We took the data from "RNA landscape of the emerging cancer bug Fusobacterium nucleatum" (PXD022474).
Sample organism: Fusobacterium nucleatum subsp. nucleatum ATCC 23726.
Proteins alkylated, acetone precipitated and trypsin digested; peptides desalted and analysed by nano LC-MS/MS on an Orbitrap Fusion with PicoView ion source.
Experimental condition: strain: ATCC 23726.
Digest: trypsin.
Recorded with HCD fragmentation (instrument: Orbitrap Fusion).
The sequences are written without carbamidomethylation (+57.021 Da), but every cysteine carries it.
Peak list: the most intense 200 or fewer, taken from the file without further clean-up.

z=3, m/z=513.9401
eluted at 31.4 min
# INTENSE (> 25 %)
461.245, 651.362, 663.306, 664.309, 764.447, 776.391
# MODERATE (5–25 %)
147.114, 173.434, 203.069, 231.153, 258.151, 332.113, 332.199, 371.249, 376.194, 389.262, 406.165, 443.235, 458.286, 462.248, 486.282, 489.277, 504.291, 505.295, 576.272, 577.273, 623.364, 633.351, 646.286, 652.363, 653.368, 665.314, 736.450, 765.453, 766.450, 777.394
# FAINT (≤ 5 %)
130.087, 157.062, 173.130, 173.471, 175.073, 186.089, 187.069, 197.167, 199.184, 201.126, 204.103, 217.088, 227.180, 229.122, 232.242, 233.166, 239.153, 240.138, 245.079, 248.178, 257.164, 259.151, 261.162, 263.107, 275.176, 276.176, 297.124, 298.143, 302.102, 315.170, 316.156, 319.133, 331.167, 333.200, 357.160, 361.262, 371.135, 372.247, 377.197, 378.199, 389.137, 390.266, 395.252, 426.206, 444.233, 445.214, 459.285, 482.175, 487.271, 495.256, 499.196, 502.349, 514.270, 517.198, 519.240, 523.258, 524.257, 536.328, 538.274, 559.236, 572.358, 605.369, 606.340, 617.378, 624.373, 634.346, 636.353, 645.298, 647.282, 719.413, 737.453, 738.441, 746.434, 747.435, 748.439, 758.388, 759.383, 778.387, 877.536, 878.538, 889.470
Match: KFIDFLISDEGQK
ID confidence: 99%
Calculated mass: 1538.7981 Da; Error: +0.3 ppm; Share of listed intensity explained: 82%; Backbone bonds with an ion: 11 of 12; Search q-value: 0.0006; Protein match: ABC transporter, solute-binding protein (HMPREF0397_0709, D5RBX4); Taxon: Fusobacterium nucleatum; Neutral mass: 1538.798 Da
Labelled peaks:
mz,ion
663.306,y6+
651.362,b5+
764.447,b6+
776.391,y7+
664.309,y6+ iso1
461.245,y4+
765.453,b6+ iso1
652.363,b5+ iso1
332.199,y3+
576.272,y5+
376.194,int FID
504.291,b4+
777.394,y7+ iso1
736.450,a6+
389.262,b3+
443.235,y4-H2O+
623.364,a5+
665.314,y6+ iso2
258.151,y2-NH3+
633.351,b5-H2O+
203.069,int SD
147.114,y1+
766.450,b6+ iso2
462.248,y4+ iso1
489.277,int IDFL
486.282,b4-H2O+
332.113,int SDE
577.273,y5+ iso1
371.249,b3-H2O+
505.295,b4+ iso1
653.368,b5+ iso2
737.453,a6+ iso1
746.434,b6-H2O+
624.373,a5+ iso1
389.137,int SDEG
245.079,int DE
276.176,b2+
747.435,b6-H2O+ iso1
645.298,y6-H2O+
275.176,y2+
173.130,int IS-CO
315.170,y3-NH3+
257.164,y2-H2O+
377.197,int FID iso1
758.388,y7-H2O+
333.200,y3+ iso1
186.089,int GQ
390.266,b3+ iso1
263.107,int DF
201.126,int IS
261.162,int FI
248.178,a2+
199.184,int LI-CO
130.087,y1-NH3+
175.073,int SD-CO
229.122,int ID
877.536,b7+
259.151,b2-NH3+
316.156,int ISD
878.538,b7+ iso1
748.439,b6-H2O+ iso2
889.470,y8+
227.180,int LI
302.102,int DEG
378.199,int FID iso2
217.088,int DE-CO
298.143,int ISD-H2O